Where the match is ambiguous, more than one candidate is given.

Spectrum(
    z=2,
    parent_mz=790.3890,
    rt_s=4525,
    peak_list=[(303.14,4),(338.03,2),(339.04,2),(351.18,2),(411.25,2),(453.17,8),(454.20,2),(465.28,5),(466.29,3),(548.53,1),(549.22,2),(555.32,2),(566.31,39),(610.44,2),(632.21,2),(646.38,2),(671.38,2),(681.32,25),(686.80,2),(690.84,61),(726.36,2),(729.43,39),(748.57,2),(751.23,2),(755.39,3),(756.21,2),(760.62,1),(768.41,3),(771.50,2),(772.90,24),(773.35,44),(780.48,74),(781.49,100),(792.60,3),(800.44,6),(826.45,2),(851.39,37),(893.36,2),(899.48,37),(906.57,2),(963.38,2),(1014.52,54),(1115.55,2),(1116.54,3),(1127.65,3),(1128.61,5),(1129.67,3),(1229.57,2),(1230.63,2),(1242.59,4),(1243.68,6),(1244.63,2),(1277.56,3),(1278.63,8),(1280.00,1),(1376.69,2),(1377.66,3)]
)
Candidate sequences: {"AEHDIDVAYTNFGK": "confident"}
Elemental formula: C70H102N18O24 | Calculated mass: 1578.7314 Da | Precursor error: +20.3 ppm | Intensity explained: 67% | Backbone bonds with an ion: 9 of 13 | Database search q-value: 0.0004
Fragment ions:
* 781.49 = precursor-H2O++
* 780.48 = b7+
* 1014.52 = y9+
* 729.43 = y6+
* 566.31 = y5+ or b5+
* 851.39 = b8+
* 899.48 = y8+
* 681.32 = b6+
* 453.17 = b4+
* 800.44 = y7+
* 465.28 = y4+
* 1242.59 = y11+
* 1127.65 = y10+
* 1115.55 = b10+
* 1376.69 = b12+
* 454.20 = b4+ M+1
* 1229.57 = b11+
* 1230.63 = b11+ M+1

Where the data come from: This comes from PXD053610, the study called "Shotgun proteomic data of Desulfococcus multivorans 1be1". The sample material stems from Desulfococcus multivorans DSM 2059. The sample: strain: 1be1 (DSM 2059); material: cells; extract: whole-cell lysate, tryptic digest (soluble proteins, shotgun). Enzymatic digestion was performed using trypsin. Instrument used: Bruker Daltonics amaZon series. Expect fragment mass errors of up to 0.5 m/z.